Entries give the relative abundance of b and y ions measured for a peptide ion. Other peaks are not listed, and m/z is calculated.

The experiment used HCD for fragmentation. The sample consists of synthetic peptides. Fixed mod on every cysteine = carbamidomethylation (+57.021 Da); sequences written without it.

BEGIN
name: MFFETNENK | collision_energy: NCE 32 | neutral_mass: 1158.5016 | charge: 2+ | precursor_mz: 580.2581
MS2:
<peak mz="147.1128" i="60"/> (y1)
<peak mz="261.1557" i="173"/> (y2)
<peak mz="279.1162" i="379"/> (b2)
<peak mz="390.1983" i="61"/> (y3)
<peak mz="426.1846" i="59"/> (b3)
<peak mz="441.2036" i="21"/> (y7++)
<peak mz="504.2412" i="114"/> (y4)
<peak mz="514.7378" i="14"/> (y8++)
<peak mz="555.2272" i="6"/> (b4)
<peak mz="605.2889" i="361"/> (y5)
<peak mz="734.3315" i="359"/> (y6)
<peak mz="881.4000" i="999"/> (y7)
<peak mz="1028.4684" i="240"/> (y8)
END

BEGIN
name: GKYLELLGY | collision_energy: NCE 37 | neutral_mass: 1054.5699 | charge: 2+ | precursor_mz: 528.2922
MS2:
<peak mz="182.0812" i="999"/> (y1)
<peak mz="186.1237" i="153"/> (b2)
<peak mz="239.1026" i="736"/> (y2)
<peak mz="349.1870" i="96"/> (b3)
<peak mz="352.1867" i="61"/> (y3)
<peak mz="462.2711" i="162"/> (b4)
<peak mz="591.3137" i="125"/> (b5)
<peak mz="704.3978" i="212"/> (b6)
<peak mz="817.4818" i="59"/> (b7)
<peak mz="874.5033" i="29"/> (b8)
END

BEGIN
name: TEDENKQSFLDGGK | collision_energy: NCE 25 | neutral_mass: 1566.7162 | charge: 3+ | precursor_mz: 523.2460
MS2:
<peak mz="147.1128" i="9"/> (y1)
<peak mz="204.1343" i="3"/> (y2)
<peak mz="231.0975" i="251"/> (b2)
<peak mz="245.1370" i="4"/> (y5++)
<peak mz="261.1557" i="81"/> (y3)
<peak mz="318.6712" i="10"/> (y6++)
<peak mz="346.1245" i="31"/> (b3)
<peak mz="362.1872" i="8"/> (y7++)
<peak mz="376.1827" i="63"/> (y4)
<peak mz="423.1854" i="18"/> (b7++)
<peak mz="426.2165" i="9"/> (y8++)
<peak mz="466.7014" i="19"/> (b8++)
<peak mz="475.1671" i="11"/> (b4)
<peak mz="489.2667" i="104"/> (y5)
<peak mz="490.2640" i="34"/> (y9++)
<peak mz="540.2357" i="9"/> (b9++)
<peak mz="547.2855" i="76"/> (y10++)
<peak mz="589.2100" i="11"/> (b5)
<peak mz="611.8068" i="68"/> (y11++)
<peak mz="636.3351" i="77"/> (y6)
<peak mz="654.2911" i="8"/> (b11++)
<peak mz="669.3203" i="999"/> (y12++)
<peak mz="717.3050" i="25"/> (b6)
<peak mz="723.3672" i="119"/> (y7)
<peak mz="733.8416" i="165"/> (y13++)
<peak mz="845.3635" i="11"/> (b7)
<peak mz="851.4258" i="35"/> (y8)
<peak mz="932.3956" i="16"/> (b8)
<peak mz="979.5208" i="2"/> (y9)
<peak mz="1079.4640" i="8"/> (b9)
END

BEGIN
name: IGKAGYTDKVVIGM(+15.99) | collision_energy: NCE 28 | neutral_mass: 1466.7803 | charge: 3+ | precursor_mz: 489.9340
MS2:
<peak mz="166.0532" i="766"/> (y1)
<peak mz="171.1128" i="53"/> (b2)
<peak mz="223.0747" i="999"/> (y2)
<peak mz="295.6685" i="7"/> (b6++)
<peak mz="299.2078" i="51"/> (b3)
<peak mz="336.1588" i="195"/> (y3)
<peak mz="346.1923" i="13"/> (b7++)
<peak mz="370.2449" i="70"/> (b4)
<peak mz="403.7058" i="16"/> (b8++)
<peak mz="427.2664" i="32"/> (b5)
<peak mz="435.2272" i="31"/> (y4)
<peak mz="439.7362" i="7"/> (y8++)
<peak mz="467.7533" i="76"/> (b9++)
<peak mz="517.2875" i="250"/> (b10++)
<peak mz="521.2679" i="6"/> (y9++)
<peak mz="534.2956" i="12"/> (y5)
<peak mz="566.8217" i="401"/> (b11++)
<peak mz="590.3297" i="87"/> (b6)
<peak mz="623.3637" i="180"/> (b12++)
<peak mz="649.3447" i="22"/> (y12++)
<peak mz="651.8745" i="156"/> (b13++)
<peak mz="662.3906" i="31"/> (y6)
<peak mz="677.8554" i="288"/> (y13++)
<peak mz="691.3774" i="31"/> (b7)
<peak mz="777.4175" i="56"/> (y7)
<peak mz="806.4043" i="46"/> (b8)
<peak mz="878.4652" i="27"/> (y8)
<peak mz="934.4993" i="35"/> (b9)
<peak mz="1033.5676" i="32"/> (b10)
<peak mz="1098.5499" i="6"/> (y10)
<peak mz="1132.6361" i="69"/> (b11)
<peak mz="1169.5870" i="11"/> (y11)
END

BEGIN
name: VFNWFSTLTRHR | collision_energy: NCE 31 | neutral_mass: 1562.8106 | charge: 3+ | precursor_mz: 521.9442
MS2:
<peak mz="175.1190" i="91"/> (y1)
<peak mz="247.1441" i="119"/> (b2)
<peak mz="312.1779" i="17"/> (y2)
<peak mz="341.7090" i="4"/> (y5++)
<peak mz="361.1870" i="35"/> (b3)
<peak mz="392.2328" i="10"/> (y6++)
<peak mz="435.7488" i="69"/> (y7++)
<peak mz="509.2831" i="234"/> (y8++)
<peak mz="547.2664" i="9"/> (b4)
<peak mz="602.3227" i="301"/> (y9++)
<peak mz="659.3442" i="999"/> (y10++)
<peak mz="732.8784" i="417"/> (y11++)
<peak mz="870.4904" i="9"/> (y7)
<peak mz="1017.5588" i="4"/> (y8)
END

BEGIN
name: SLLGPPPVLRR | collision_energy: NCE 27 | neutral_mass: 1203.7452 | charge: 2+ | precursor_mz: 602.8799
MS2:
<peak mz="175.1190" i="542"/> (y1)
<peak mz="201.1234" i="660"/> (b2)
<peak mz="314.2074" i="158"/> (b3)
<peak mz="371.2289" i="157"/> (b4)
<peak mz="417.7690" i="999"/> (y7++)
<peak mz="446.2798" i="824"/> (y8++)
<peak mz="502.8218" i="977"/> (y9++)
<peak mz="737.4781" i="245"/> (y6)
<peak mz="834.5308" i="330"/> (y7)
<peak mz="874.5397" i="479"/> (b9)
<peak mz="891.5523" i="422"/> (y8)
<peak mz="1004.6364" i="128"/> (y9)
<peak mz="1030.6407" i="473"/> (b10)
END

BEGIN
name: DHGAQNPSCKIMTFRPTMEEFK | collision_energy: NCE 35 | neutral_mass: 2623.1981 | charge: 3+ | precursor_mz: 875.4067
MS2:
<peak mz="147.1128" i="307"/> (y1)
<peak mz="253.0931" i="999"/> (b2)
<peak mz="294.1812" i="351"/> (y2)
<peak mz="310.1146" i="384"/> (b3)
<peak mz="381.1517" i="245"/> (b4)
<peak mz="423.2238" i="50"/> (y3)
<peak mz="509.2103" i="186"/> (b5)
<peak mz="623.2532" i="214"/> (b6)
<peak mz="683.3069" i="26"/> (y5)
<peak mz="829.4257" i="33"/> (y13++)
<peak mz="881.4073" i="78"/> (y7)
<peak mz="952.9570" i="31"/> (y15++)
<peak mz="1001.4834" i="179"/> (y16++)
<peak mz="1058.5049" i="88"/> (y17++)
<peak mz="1122.5342" i="47"/> (y18++)
<peak mz="1158.0527" i="48"/> (y19++)
<peak mz="1166.0194" i="59"/> (b20++)
<peak mz="1184.5769" i="51"/> (y9)
<peak mz="1186.5635" i="137"/> (y20++)
<peak mz="1285.6245" i="69"/> (y10)
<peak mz="1416.6650" i="55"/> (y11)
END

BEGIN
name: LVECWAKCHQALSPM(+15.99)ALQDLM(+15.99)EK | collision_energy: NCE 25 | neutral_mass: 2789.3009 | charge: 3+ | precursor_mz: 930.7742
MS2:
<peak mz="213.1598" i="157"/> (b2)
<peak mz="423.1908" i="93"/> (y3)
<peak mz="536.2748" i="141"/> (y4)
<peak mz="604.2885" i="464"/> (y10++)
<peak mz="656.7999" i="319"/> (b10++)
<peak mz="692.3185" i="426"/> (b11++)
<peak mz="748.8605" i="564"/> (b12++)
<peak mz="759.3494" i="61"/> (b6)
<peak mz="779.3604" i="131"/> (y6)
<peak mz="792.3765" i="999"/> (b13++)
<peak mz="803.8944" i="120"/> (y14++)
<peak mz="872.4238" i="76"/> (y15++)
<peak mz="892.4445" i="80"/> (y7)
<peak mz="949.9391" i="77"/> (b16++)
<peak mz="963.4816" i="74"/> (y8)
<peak mz="1006.4812" i="66"/> (b17++)
<peak mz="1016.4866" i="59"/> (y17++)
<peak mz="1052.0052" i="85"/> (y18++)
<peak mz="1128.0239" i="74"/> (b19++)
<peak mz="1184.5339" i="132"/> (b9)
<peak mz="1184.5659" i="132"/> (b20++)
<peak mz="1207.5697" i="654"/> (y10)
<peak mz="1289.5815" i="120"/> (y21++)
<peak mz="1294.6018" i="386"/> (y11)
<peak mz="1407.6858" i="115"/> (y12)
<peak mz="1478.7229" i="79"/> (y13)
<peak mz="1583.7457" i="134"/> (b13)
END

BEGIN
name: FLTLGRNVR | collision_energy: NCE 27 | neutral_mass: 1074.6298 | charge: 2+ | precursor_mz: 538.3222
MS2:
<peak mz="175.1190" i="999"/> (y1)
<peak mz="261.1598" i="702"/> (b2)
<peak mz="274.1874" i="97"/> (y2)
<peak mz="357.7221" i="97"/> (y6++)
<peak mz="362.2074" i="362"/> (b3)
<peak mz="388.2303" i="159"/> (y3)
<peak mz="408.2459" i="313"/> (y7++)
<peak mz="464.7880" i="252"/> (y8++)
<peak mz="601.3528" i="125"/> (y5)
<peak mz="688.4141" i="130"/> (b6)
<peak mz="802.4570" i="238"/> (b7)
<peak mz="815.4846" i="251"/> (y7)
<peak mz="901.5254" i="821"/> (b8)
END